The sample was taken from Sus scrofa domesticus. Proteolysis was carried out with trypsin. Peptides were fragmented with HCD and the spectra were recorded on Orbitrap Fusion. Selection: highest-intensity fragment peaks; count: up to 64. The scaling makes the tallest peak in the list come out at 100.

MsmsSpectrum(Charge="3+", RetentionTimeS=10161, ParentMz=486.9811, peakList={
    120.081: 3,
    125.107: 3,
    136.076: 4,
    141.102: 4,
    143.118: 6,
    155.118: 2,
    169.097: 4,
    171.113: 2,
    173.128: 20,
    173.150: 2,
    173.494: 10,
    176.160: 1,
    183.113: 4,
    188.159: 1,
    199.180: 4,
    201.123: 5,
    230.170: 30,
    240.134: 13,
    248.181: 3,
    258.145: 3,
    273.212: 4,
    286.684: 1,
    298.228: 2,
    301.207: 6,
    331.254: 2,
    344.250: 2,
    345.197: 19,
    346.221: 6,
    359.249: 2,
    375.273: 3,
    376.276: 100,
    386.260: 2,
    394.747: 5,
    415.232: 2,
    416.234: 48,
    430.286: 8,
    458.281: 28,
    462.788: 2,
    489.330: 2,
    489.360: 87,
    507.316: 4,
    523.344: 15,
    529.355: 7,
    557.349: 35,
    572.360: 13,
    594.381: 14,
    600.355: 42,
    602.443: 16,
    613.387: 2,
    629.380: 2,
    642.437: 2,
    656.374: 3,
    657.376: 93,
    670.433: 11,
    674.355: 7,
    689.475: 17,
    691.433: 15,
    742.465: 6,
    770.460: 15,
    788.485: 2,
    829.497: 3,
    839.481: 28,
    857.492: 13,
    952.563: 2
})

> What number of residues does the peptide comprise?
10 residues.

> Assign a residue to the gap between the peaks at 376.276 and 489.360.
The spacing of 113.084 matches leucine or isoleucine (L/I), whose residue mass is 113.084.

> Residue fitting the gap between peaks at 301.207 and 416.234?
Spacing 115.027 -> aspartate (D), residue mass 115.027.

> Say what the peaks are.
m/z 376.276: y1
m/z 489.360: y2
m/z 602.443: y3
m/z 689.475: y4
m/z 301.207: b1
m/z 416.234: b2
m/z 600.355: b4
m/z 657.376: b5
m/z 770.460: b6
m/z 857.492: b7
m/z 359.249: y1-17
m/z 839.481: b7-18
m/z 952.563: b8-18
m/z 273.212: a1
m/z 572.360: a4
m/z 629.380: a5
m/z 742.465: a6
m/z 829.497: a7
m/z 143.118: internal-IG-28
m/z 171.113: internal-IG
m/z 173.128: internal-LS-28
m/z 183.113: internal-LS-18
m/z 201.123: internal-LS
m/z 240.134: internal-GLS-18
m/z 258.145: internal-GLS
m/z 230.170: cleaved tag

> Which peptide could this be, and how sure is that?
1. (tmt)-ADAIGLSLIK(tmt) 0.99
Apparently also in the isolation window: (tmt)-DLVIPPAFK(tmt)/3 at m/z 486.64, with b2 458.281, y2 523.344, b3 557.349, y3 594.381, b4 670.433, y4 691.433, y5 788.485